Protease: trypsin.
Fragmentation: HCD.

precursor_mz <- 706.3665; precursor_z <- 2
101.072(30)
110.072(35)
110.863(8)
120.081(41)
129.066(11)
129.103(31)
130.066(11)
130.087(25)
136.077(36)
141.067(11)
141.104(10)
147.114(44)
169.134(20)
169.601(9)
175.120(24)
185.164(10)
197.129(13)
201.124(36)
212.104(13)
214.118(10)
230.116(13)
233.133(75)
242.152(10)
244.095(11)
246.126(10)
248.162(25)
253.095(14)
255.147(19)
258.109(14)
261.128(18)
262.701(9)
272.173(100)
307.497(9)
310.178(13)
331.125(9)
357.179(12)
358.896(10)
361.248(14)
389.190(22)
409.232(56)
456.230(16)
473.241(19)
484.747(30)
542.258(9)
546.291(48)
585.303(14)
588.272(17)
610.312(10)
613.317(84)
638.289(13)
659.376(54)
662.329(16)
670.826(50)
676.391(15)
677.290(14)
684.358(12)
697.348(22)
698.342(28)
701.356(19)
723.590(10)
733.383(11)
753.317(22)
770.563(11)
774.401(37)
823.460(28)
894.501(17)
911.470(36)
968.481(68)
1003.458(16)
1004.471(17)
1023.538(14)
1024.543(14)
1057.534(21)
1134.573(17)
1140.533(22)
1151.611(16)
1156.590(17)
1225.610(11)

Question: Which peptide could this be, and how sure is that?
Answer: M(ox)LQEAFESVITK
Chance of being right: 0.99

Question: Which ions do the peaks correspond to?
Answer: 233.133 (a2); 147.114 (y1); 120.081 (Imm-F); 129.103 (y1-H2O); 101.072 (Imm-Q); 823.460 (y7); 130.087 (y1-NH3); 248.162 (y2); 389.190 (b3); 261.128 (b2); 1134.573 (y10-NH3); 894.501 (y8); 1151.611 (y10); 676.391 (y6); 1024.543 (y9 isotope); 1023.538 (y9); 361.248 (y3); 197.129 (b2-CH4SO)
Further peaks fit a co-eluting peptide: QEVNELIDYYK (2+, m/z 707.35): 258.109 (b2); 310.178 (y2); 357.179 (b3); 473.241 (y3); 588.272 (y4); 701.356 (y5); 1057.534 (y8); 1156.590 (y9)